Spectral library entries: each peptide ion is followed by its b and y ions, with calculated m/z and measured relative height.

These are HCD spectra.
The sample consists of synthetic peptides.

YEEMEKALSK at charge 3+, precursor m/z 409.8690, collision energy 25
881.371 (230) b7
806.444 (1265) y7
682.239 (230) b5
675.404 (1840) y6
553.196 (230) b4
546.361 (1494) y5
532.768 (10000) y9++
468.247 (5171) y8++
422.156 (1149) b3
418.266 (2413) y4
403.726 (2184) y7++
347.229 (1149) y3
338.205 (230) y6++
293.113 (2529) b2
273.684 (345) y5++
234.145 (2299) y2
147.113 (2988) y1

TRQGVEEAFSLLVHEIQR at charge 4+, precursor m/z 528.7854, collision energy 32
1094.632 (930) y9
1007.600 (698) y8
894.516 (2441) y7
871.427 (2325) b8
800.390 (3140) b7
785.915 (1047) y13++
781.432 (4883) y6
721.394 (2325) y12++
682.363 (7676) y5
671.347 (4187) b6
656.872 (4187) y11++
621.354 (8486) y10++
553.267 (116) b10++
547.819 (10000) y9++
545.304 (2673) y4
542.305 (6860) b5
524.279 (116) y13+++
504.303 (3489) y8++
447.761 (2908) y7++
443.236 (3953) b4
436.217 (698) b8++
416.262 (1279) y3
414.572 (581) y10+++
400.698 (1511) b7++
391.219 (1860) y6++
386.215 (581) b3
341.685 (2441) y5++
336.177 (698) b6++
303.178 (581) y2
271.656 (465) b5++
258.156 (2094) b2
222.122 (349) b4++
175.119 (1744) y1

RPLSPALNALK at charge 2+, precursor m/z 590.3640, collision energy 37
1033.615 (1899) b10
1023.620 (500) y10
926.567 (100) y9
920.531 (7002) b9
849.494 (6299) b8
813.483 (400) y8
735.451 (8101) b7
726.451 (500) y7
622.367 (10000) b6
558.361 (300) y5
460.769 (2400) b9++
454.277 (1700) b4
445.277 (800) y4
425.251 (3301) b8++
368.229 (1500) b7++
367.245 (600) b3
331.234 (1400) y3
311.687 (500) b6++
276.169 (700) b5++
260.197 (3201) y2
254.161 (300) b2
147.113 (6401) y1

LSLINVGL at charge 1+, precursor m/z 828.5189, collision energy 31
640.403 (7349) b6
541.334 (4897) b5
427.292 (3264) b4
402.235 (2449) y4
314.207 (10000) b3
288.192 (1428) y3
201.123 (3674) b2

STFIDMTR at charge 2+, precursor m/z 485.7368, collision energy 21
883.434 (100) y7
782.387 (10000) y6
635.318 (6602) y5
564.266 (100) b5
522.234 (7100) y4
449.239 (600) b4
442.221 (600) y7++
407.207 (900) y3
391.697 (5000) y6++
336.155 (1801) b3
276.167 (400) y2
189.087 (4399) b2
175.119 (200) y1

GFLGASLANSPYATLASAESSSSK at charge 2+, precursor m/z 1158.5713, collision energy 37
1670.787 (700) y17
1599.750 (1100) y16
1485.707 (1801) y15
1398.675 (6699) y14
1301.622 (1100) y13
1138.559 (2900) y12
1067.521 (5298) y11
966.474 (4900) y10
853.390 (9502) y9
782.353 (10000) y8
695.321 (6602) y7
624.284 (6201) y6
533.272 (1300) b6
495.241 (8701) y5
446.240 (1300) b5
408.209 (4299) y4
375.203 (2000) b4
321.177 (3701) y3
318.181 (3301) b3
234.145 (2700) y2
205.097 (3601) b2
147.113 (1500) y1

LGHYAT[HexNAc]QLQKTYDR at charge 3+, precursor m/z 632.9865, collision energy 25
1051.553 (476) y8
923.495 (1667) y7
861.920 (714) b13++
846.399 (4762) b6
810.410 (3334) y6
795.394 (7860) y11++
713.862 (4288) y10++
682.352 (2381) y5
554.257 (3811) y4
542.272 (2858) b5
471.235 (6192) b4
462.251 (1429) y7++
453.209 (476) y3
341.680 (476) y5++
308.172 (10000) b3
175.119 (5000) y1
171.113 (238) b2

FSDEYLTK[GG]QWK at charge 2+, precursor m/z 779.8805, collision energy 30
1411.685 (1100) y10
1324.653 (2300) y9
1226.569 (300) b9
1209.626 (1700) y8
1098.510 (200) b8
1080.584 (6099) y7
917.520 (8799) y6
856.372 (200) b7
804.436 (10000) y5
755.325 (400) b6
706.346 (600) y10++
703.389 (3999) y4
662.830 (600) y9++
642.241 (1100) b5
605.317 (200) y8++
540.795 (600) y7++
479.177 (2300) b4
461.251 (2000) y3
459.264 (100) y6++
350.135 (2800) b3
333.192 (2300) y2
235.108 (1899) b2
147.113 (1700) y1

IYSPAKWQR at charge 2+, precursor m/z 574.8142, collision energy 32
1035.537 (2900) y8
872.474 (10000) y7
785.442 (9600) y6
688.389 (2100) y5
617.352 (2200) y4
518.272 (1899) y8++
489.257 (2300) y3
436.741 (7002) y7++
393.224 (5898) y6++
364.187 (800) b3
344.698 (400) y5++
309.180 (300) y4++
303.178 (400) y2
277.155 (3799) b2
175.119 (1600) y1